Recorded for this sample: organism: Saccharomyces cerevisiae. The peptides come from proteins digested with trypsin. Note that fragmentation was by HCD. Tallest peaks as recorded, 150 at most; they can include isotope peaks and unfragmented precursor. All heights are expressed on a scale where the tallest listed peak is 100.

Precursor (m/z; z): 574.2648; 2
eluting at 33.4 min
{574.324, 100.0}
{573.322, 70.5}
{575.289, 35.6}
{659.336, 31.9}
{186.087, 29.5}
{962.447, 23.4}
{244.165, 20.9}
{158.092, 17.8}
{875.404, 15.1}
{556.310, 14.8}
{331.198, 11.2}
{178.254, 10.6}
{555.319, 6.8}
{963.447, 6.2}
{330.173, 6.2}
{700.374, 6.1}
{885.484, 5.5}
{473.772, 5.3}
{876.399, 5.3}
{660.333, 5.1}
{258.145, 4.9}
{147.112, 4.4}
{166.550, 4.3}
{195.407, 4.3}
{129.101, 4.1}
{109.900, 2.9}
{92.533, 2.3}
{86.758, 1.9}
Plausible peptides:
* NASSEPSEAQK 90%
Mods: none
Precursor error: -0.2 ppm
Explained intensity: 33%
Cleavages seen: 4 of 10
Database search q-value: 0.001
Neutral mass: 1146.515 Da
Stretches of unproven order: N1-A2, S4-E5, P6-Q10
Peak assignments: y6 659.336, b2 186.087, y9 962.447, a2 158.092, y8 875.404, y9 iso1 963.447, y6++ 330.173, y6 iso1 660.333, y2-NH3 258.145, y1 147.112, y1-H2O 129.101